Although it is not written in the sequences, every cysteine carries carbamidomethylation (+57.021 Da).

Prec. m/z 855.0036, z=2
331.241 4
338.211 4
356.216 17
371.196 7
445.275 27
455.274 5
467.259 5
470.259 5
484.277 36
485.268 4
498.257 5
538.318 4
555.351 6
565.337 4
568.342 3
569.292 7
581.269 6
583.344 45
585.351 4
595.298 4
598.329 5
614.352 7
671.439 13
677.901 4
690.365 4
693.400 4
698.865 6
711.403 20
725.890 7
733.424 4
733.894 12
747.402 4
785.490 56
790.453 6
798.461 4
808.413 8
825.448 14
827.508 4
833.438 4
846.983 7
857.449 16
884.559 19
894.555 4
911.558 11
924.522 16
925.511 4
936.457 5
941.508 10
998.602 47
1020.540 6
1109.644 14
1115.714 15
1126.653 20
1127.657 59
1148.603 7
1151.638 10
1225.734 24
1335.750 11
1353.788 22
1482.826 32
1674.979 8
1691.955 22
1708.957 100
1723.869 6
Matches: {"IIEQVQNVNLINALK": 0.99}
Molecular formula: C76H133N21O23; Calculated monoisotopic mass: 1707.9883 Da; Precursor error: +2.5 ppm; Explained intensity: 54%; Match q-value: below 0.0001; Protein's organism: Flavobacterium johnsoniae; Precursor neutral mass: 1707.993 Da; Order not shown by the fragments: N12-K15
Fragment annotation:
331.241 4 ?
338.211 4 b3-18
356.216 17 b3
371.196 7 int. IEQ
445.275 27 y4
455.274 5 ?
467.259 5 ?
470.259 5 int. IEQV
484.277 36 b4
485.268 4 ?
498.257 5 ?
538.318 4 ?
555.351 6 a5
565.337 4 b5-18
568.342 3 ?
569.292 7 ?
581.269 6 ?
583.344 45 b5
585.351 4 ?
595.298 4 ?
598.329 5 ?
614.352 7 ?
671.439 13 y6
677.901 4 ?
690.365 4 ?
693.400 4 b6-18
698.865 6 ?
711.403 20 b6
725.890 7 ?
733.424 4 ?
733.894 12 ?
747.402 4 ?
785.490 56 y7
790.453 6 ?
798.461 4 y14^2
808.413 8 b7-17
825.448 14 b7
827.508 4 ?
833.438 4 ?
846.983 7 ?
857.449 16 ?
884.559 19 y8
894.555 4 ?
911.558 11 ?
924.522 16 b8
925.511 4 ?
936.457 5 ?
941.508 10 ?
998.602 47 y9
1020.540 6 b9-18
1109.644 14 y10-17
1115.714 15 ?
1126.653 20 y10
1127.657 59 ?
1148.603 7 ?
1151.638 10 b10
1225.734 24 y11
1335.750 11 ?
1353.788 22 y12
1482.826 32 y13
1674.979 8 ?
1691.955 22 ?
1708.957 100 ?
1723.869 6 ?

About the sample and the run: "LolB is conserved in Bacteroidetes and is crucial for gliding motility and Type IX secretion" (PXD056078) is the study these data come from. Species: Flavobacterium johnsoniae. The sample was digested using trypsin. The instrument was timsTOF Pro.